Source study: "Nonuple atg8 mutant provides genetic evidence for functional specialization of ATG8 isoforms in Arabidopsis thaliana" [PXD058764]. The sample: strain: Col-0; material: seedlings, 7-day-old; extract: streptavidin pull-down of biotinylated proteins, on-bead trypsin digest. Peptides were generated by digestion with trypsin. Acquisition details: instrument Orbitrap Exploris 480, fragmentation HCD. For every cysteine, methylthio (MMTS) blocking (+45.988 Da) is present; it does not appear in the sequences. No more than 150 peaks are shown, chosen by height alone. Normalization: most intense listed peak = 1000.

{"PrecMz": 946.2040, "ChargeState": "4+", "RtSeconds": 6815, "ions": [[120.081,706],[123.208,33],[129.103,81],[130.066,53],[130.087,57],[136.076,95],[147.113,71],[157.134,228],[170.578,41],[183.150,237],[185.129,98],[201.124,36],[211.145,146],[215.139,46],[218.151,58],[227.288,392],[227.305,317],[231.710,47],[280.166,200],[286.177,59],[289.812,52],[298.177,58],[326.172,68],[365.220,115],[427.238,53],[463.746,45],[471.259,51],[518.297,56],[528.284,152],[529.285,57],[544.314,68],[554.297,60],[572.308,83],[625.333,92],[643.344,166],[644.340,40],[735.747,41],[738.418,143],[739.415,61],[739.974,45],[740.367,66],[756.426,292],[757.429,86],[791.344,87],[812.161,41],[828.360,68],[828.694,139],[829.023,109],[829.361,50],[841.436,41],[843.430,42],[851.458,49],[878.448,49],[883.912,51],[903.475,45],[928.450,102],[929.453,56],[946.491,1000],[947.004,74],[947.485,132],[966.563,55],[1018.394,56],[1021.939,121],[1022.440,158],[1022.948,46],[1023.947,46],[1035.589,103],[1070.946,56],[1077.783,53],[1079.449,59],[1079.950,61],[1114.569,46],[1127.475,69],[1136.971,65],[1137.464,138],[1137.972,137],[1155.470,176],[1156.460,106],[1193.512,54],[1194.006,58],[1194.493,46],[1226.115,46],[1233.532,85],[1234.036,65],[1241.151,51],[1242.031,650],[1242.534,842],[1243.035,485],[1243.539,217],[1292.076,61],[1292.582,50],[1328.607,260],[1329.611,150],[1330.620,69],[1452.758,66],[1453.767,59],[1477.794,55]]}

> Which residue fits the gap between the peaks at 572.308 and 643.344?
The gap amounts to 71.036; the matching residue is alanine (A) at residue mass 71.037.

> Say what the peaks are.
y1 at 147.11; y2 at 218.15; y3 at 365.22; y4 at 528.28; y6 at 740.37; y8 at 928.45; y12 at 1328.61; y18++ at 1021.94; y19++ at 1079.45; y20++ at 1136.97; y21++ at 1193.51; y22++ at 1242.03; y22+++ at 828.36; b2 at 185.13; b3 at 286.18; b6 at 471.26; b7 at 572.31; b8 at 643.34; b9 at 756.43; b11 at 966.56; y1-H2O at 129.10; y1-NH3 at 130.09; y2-NH3 at 201.12; y19-NH3++ at 1070.95; y22-NH3++ at 1233.53; b7-H2O at 554.30; b8-H2O at 625.33; b9-H2O at 738.42; b12-H2O at 1035.59; a2 at 157.13; a7 at 544.31; int(LP-CO) at 183.15; int(LP) at 211.15; int(IT) at 215.14; int(PLS-H2O) at 280.17; int(PLS) at 298.18; int(PID) at 326.17; immonium F at 120.08; immonium Y at 136.08; y4 iso1 at 529.29; b9-H2O iso1 at 739.42; b9 iso1 at 757.43; y22+++ iso1 at 828.69; y22+++ iso2 at 829.02; y22+++ iso3 at 829.36; y8 iso1 at 929.45; y18++ iso1 at 1022.44; y18++ iso2 at 1022.95; y19++ iso1 at 1079.95; y20++ iso1 at 1137.46; y20++ iso2 at 1137.97; y21++ iso1 at 1194.01; y22-NH3++ iso1 at 1234.04; y22++ iso1 at 1242.53; y22++ iso2 at 1243.04; y22++ iso3 at 1243.54; y12 iso1 at 1329.61; y12 iso2 at 1330.62

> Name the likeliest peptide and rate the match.
AITGGATALPLSFVPIDDGFEEDHPSTDTSPDYFAK, probability 99%